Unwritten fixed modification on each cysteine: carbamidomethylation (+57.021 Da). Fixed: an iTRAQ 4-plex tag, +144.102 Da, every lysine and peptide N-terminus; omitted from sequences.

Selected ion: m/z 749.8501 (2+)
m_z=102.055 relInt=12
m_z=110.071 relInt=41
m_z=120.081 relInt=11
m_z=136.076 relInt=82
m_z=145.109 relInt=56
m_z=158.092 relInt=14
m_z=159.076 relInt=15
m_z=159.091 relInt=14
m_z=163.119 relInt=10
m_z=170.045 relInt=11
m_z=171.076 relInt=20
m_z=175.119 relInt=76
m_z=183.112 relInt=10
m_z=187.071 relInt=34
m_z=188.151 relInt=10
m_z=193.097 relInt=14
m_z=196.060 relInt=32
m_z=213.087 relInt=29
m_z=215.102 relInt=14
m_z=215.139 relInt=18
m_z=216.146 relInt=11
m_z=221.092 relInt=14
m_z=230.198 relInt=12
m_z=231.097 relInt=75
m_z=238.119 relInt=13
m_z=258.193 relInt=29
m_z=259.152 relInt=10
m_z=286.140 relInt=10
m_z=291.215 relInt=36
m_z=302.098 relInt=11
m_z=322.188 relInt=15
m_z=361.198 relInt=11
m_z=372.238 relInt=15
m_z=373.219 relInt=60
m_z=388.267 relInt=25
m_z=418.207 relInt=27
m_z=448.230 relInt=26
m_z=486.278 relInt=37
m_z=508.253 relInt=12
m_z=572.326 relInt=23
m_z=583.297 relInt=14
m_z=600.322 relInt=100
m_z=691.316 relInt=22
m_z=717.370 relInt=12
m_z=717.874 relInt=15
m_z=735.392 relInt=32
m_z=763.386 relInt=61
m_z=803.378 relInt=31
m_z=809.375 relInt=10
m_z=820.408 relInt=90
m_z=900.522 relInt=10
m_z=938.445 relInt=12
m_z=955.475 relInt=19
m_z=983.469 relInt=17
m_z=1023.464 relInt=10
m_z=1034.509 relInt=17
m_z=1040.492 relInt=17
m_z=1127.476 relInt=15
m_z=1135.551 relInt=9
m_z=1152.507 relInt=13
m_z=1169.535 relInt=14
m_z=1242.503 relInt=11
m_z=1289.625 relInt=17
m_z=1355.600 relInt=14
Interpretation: INNNYGYGEVDP, probability 99%
Modified residues: only the fixed ones
Intensity explained: 56%
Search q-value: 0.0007
Protein: L-amino-acid oxidase (Il4i1, O09046)
Residues: 502-513
Organism: Mus musculus
Observed mass: 1497.686 Da
Residues the ladder does not order: D11-P12
Peak assignments: 231.097 [y2] | 258.193 [b1] | 372.238 [b2] | 486.278 [b3] | 600.322 [b4] | 763.386 [b5] | 820.408 [b6] | 983.469 [b7] | 1040.492 [b8] | 1169.535 [b9] | 213.087 [y2-H2O] | 583.297 [b4-NH3] | 803.378 [b6-NH3] | 1023.464 [b8-NH3] | 1152.507 [b9-NH3] | 230.198 [a1] | 572.326 [a4] | 735.392 [a5] | 955.475 [a7] | 159.076 [GE-CO internal] | 187.071 [GE internal] | 193.097 [YG-CO internal] | 215.102 [VD internal] | 221.092 [YG internal] | 286.140 [GEV internal] | 102.055 [imm. E] | 136.076 [imm. Y] | 145.109 [tag ion]

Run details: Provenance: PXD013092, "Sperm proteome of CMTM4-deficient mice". Origin (species): Mus musculus. Conditions of this sample: material: sperm; itraq mix: Cmtm4 knockout and wild type. The digestion used trypsin. Measured on Q Exactive.